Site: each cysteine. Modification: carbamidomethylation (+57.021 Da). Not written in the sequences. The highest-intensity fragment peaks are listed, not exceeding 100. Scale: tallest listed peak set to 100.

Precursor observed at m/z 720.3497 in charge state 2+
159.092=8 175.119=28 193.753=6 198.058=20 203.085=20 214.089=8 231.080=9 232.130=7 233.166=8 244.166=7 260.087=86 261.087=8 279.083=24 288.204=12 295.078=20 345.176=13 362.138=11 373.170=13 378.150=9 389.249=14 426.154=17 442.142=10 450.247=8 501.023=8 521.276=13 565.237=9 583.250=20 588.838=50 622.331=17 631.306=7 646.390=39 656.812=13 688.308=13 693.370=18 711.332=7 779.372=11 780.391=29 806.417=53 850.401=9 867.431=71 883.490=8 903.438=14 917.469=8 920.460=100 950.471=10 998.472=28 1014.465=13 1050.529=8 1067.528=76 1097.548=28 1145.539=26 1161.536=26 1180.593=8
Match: SGDLFNCGSLTIR
Probability: 99%
PTMs: only the fixed ones
Molecular formula: C60H98N18O21S
Calculated monoisotopic mass: 1438.6875 Da
Bonds covered: 8 of 12
Observed mass: 1438.685 Da
Peak assignments: 175.119 (y1), 260.087 (b3), 288.204 (y2), 345.176 (a4), 373.170 (b4), 389.249 (y3), 646.390 (y6), 806.417 (y7), 903.438 (y8-NH3), 920.460 (y8), 1067.528 (y9)
Probably mixed in: M[+15.9949]MFM[+15.9949]SSATAFQR, 2+, precursor 720.31. Ions: 279.083 (b2), 426.154 (b3), 450.247 (y3), 622.331 (y5), 693.370 (y6), 867.431 (y8), 1014.465 (y9), 1161.536 (y10)

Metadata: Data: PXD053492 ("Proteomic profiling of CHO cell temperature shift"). organism=Cricetulus griseus. Sample conditions: strain: CHO-K1 (monoclonal antibody producing); material: cells; medium: SFM-II; treatment: 37 °C (no shift). Protein digestion was performed with trypsin. For these measurements the instrument was Orbitrap Eclipse and fragmentation was done by HCD.